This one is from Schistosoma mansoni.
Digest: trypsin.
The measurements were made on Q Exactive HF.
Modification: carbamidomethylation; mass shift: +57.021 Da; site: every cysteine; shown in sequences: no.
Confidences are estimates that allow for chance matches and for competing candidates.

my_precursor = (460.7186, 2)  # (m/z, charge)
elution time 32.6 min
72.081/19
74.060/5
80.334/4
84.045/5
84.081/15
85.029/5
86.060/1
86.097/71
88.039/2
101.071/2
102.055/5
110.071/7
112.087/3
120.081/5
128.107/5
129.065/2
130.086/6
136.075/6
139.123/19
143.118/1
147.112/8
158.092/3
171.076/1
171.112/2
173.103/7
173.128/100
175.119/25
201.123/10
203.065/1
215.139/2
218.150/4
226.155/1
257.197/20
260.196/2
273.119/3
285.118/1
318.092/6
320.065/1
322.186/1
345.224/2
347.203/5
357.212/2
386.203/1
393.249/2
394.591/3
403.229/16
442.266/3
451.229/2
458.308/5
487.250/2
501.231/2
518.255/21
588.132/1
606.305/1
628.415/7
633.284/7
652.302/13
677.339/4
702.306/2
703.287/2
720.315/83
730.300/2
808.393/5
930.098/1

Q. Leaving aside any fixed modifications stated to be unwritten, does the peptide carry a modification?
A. Negative.

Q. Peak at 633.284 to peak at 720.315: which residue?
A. For a gap of 87.031, the match is serine (S), with residue mass 87.032.

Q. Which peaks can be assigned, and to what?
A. 175.119 -> y_1 | 403.229 -> y_3 | 518.255 -> y_4 | 633.284 -> y_5 | 720.315 -> y_6 | 201.123 -> b_2 | 158.092 -> y_1-NH3 | 273.119 -> y_2-NH3 | 386.203 -> y_3-NH3 | 501.231 -> y_4-NH3 | 702.306 -> y_6-H2O | 703.287 -> y_6-NH3 | 173.128 -> a_2 | 203.065 -> int SD | 318.092 -> int SDD | 86.097 -> imm. L/I | 88.039 -> imm. D | 112.087 -> imm. R-NH3

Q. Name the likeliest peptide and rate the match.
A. {"SISDDLDR": 0.99}

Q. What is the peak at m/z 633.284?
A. m/z 633.284 is y_5: the last 5 residues (DDLDR), charge 1+.

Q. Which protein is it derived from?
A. Prominin (Prom) protein, putative (A0A5K4EMM8), residues 362 to 369 (other genes whose proteins hold it: 3).